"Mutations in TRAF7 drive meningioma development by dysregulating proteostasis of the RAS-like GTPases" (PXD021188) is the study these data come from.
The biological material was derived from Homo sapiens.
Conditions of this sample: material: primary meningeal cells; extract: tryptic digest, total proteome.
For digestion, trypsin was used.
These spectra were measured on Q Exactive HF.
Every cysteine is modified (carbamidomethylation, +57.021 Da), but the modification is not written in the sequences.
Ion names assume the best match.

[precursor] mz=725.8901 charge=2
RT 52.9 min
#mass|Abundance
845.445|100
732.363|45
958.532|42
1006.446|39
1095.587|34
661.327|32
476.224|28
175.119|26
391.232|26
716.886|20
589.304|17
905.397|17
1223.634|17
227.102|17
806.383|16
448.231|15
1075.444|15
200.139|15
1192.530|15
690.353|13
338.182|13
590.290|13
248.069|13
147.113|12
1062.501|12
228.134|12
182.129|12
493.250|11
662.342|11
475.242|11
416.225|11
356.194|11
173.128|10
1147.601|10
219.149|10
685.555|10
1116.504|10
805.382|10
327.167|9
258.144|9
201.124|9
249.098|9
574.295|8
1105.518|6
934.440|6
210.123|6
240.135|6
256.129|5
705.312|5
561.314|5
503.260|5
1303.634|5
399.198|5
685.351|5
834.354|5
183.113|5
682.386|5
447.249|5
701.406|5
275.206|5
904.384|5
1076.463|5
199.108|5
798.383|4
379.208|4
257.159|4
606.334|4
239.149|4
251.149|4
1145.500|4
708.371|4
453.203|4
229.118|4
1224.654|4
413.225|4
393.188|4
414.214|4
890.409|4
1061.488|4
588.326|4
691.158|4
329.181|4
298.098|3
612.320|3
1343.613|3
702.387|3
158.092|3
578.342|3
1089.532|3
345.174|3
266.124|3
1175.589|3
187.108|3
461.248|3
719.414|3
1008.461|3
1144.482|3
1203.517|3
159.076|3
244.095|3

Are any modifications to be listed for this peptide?
No, there is none to report.

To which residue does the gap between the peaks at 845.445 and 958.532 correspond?
The gap is 113.087, which matches leucine or isoleucine (L/I), residue mass 113.084.

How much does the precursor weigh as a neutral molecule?
1449.766 Da, calculated as (m/z − 1.00728) × 2.

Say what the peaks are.
845.445 y(9); 732.363 y(8); 958.532 y(10); 1095.587 y(11); 661.327 y(7); 476.224 b(4)-NH3; 175.119 y(1); 716.886 p-H2O 2+; 589.304 b(5)-NH3; 1223.634 y(12); 200.139 a(2); 338.182 b(3)-H2O; 228.134 b(2); 493.250 b(4); 475.242 b(4)-H2O; 416.225 y(4); 356.194 b(3); 574.295 y(6); 210.123 b(2)-H2O; 256.129 internal ASP; 503.260 y(5); 399.198 y(4)-NH3; 701.406 b(6)-H2O; 379.208 internal QHI; 606.334 b(5); 251.149 internal HI; 588.326 b(5)-H2O; 612.320 y(12) 2+; 702.387 b(6)-NH3; 158.092 y(1)-NH3; 578.342 a(5); 266.124 internal QH; 719.414 b(6); 159.076 internal AS

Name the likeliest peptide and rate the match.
{"QVQHILASASPSGR": 0.99}

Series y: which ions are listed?
y1, y4, y5, y6, y7, y8, y9, y10, y11 and y12.

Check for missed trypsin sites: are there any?
No site was missed.